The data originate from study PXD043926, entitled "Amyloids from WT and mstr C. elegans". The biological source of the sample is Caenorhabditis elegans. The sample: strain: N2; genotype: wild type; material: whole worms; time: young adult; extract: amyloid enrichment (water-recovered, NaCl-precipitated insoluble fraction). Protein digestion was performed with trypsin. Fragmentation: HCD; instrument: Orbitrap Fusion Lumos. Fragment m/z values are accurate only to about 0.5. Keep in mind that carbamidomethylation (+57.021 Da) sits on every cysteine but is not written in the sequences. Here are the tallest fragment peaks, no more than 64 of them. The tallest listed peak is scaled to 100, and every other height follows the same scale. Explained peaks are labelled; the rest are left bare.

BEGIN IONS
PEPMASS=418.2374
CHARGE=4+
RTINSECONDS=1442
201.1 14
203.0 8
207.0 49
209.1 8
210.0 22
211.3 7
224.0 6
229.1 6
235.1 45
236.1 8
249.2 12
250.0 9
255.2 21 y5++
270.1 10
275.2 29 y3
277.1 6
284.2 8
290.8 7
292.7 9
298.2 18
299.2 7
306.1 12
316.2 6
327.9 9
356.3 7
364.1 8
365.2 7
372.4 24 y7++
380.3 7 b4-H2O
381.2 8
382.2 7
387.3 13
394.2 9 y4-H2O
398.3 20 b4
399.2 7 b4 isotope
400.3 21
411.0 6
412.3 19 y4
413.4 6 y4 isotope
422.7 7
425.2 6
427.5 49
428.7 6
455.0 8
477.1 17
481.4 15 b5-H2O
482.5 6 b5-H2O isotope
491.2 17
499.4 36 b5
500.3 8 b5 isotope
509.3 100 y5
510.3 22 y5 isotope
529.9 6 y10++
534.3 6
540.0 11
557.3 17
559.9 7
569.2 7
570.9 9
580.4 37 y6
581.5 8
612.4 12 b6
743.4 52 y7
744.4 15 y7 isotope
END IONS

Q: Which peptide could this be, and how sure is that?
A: GLKVTLDSLYAPHAGK (near certain)